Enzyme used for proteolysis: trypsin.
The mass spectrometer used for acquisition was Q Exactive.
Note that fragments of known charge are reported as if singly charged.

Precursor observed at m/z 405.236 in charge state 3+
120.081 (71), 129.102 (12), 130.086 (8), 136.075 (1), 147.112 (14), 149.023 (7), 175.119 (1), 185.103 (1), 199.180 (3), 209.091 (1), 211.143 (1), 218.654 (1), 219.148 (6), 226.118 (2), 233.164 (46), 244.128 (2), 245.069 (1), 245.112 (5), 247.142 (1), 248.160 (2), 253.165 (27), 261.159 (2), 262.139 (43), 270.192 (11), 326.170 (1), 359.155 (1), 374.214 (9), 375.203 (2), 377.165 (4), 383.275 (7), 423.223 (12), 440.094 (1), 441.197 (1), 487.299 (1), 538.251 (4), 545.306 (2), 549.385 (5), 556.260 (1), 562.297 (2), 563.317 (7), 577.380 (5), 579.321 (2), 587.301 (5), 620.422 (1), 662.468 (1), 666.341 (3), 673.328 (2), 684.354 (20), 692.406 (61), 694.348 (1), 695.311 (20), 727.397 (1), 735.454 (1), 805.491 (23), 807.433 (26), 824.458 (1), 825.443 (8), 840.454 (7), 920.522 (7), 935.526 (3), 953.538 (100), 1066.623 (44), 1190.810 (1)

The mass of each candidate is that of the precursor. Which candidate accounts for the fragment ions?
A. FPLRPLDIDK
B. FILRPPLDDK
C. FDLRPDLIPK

B
How many b and y ions does each candidate match? 3 for A, 9 for B and 2 for C.

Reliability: high
Assignments:
120.08: immonium F
129.10: y_1-H2O
130.09: y_1-NH3
147.11: y_1
211.14: int PL
233.16: a_2
244.13: y_2-H2O
245.11: y_2-NH3
261.16: b_2
262.14: y_2
270.19: int LR
326.17: int PLD
359.16: y_3-H2O
377.17: y_3
383.28: int ILR
423.22: int PPLD
441.20: int PLDD
538.25: int PPLDD
587.30: y_5
666.34: y_6-H2O
684.35: y_6
840.45: y_7
935.53: b_8-NH3
953.54: y_8
1066.62: y_9